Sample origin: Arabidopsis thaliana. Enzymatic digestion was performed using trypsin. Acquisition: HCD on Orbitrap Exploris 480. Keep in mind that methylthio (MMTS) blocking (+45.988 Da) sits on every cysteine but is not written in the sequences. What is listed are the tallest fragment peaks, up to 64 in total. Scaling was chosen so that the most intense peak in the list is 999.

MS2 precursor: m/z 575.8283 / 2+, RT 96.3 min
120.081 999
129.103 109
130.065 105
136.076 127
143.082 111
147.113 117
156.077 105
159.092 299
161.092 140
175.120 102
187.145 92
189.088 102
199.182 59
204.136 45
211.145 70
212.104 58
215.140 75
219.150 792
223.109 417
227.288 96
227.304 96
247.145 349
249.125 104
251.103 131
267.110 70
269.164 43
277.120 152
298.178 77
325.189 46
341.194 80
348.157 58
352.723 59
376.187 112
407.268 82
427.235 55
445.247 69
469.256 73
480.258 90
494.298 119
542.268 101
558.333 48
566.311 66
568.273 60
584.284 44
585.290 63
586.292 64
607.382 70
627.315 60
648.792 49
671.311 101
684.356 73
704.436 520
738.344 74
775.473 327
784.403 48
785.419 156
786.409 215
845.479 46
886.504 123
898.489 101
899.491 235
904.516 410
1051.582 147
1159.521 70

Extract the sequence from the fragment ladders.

From precursor m/z 575.8283 and charge 2+, the neutral mass comes to 1149.642 Da.

y ladder, read from the C-terminal end, beginning with water plus a proton (19.018):
y1 147.113: +128.095 = K
y3 407.268: +260.155 = a gap, perhaps F + L/I
y4 494.298: +87.030 = S
y5 607.382: +113.084 = L/I
y6 704.436: +97.054 = P
y7 775.473: +71.037 = A
y8 904.516: +129.043 = E
y9 1051.582: +147.066 = F
Going from the last y ion to the whole peptide (MH+): 99.07 = V

Stepping through the b ions from the N-terminus, beginning from a proton (1.007):
b2 247.145: +246.138 = a gap, perhaps F + V
b3 376.187: +129.042 = E

From these steps alone: VFEAPLS{260.155}K. Read L as L or I.

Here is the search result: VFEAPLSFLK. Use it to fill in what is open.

260.155 = FL (calculated 260.152)
Total: 1149.643 Da calculated, 1149.642 Da from the precursor.

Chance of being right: 0.99
Ions assigned:
* 120.081 = imm F
* 219.150 = a2
* 704.436 = y6
* 904.516 = y8
* 247.145 = b2
* 775.473 = y7
* 277.120 = FE internal
* 1051.582 = y9
* 886.504 = y8-18
* 494.298 = y4
* 147.113 = y1
* 376.187 = b3
* 129.103 = y1-18
* 249.125 = FE-28 internal
* 407.268 = y3
* 298.178 = PLS internal
* 211.145 = PL internal
* 607.382 = y5
* 445.247 = PLSF internal
* 352.723 = y6^2
* 348.157 = FEA internal
* 558.333 = PLSFL internal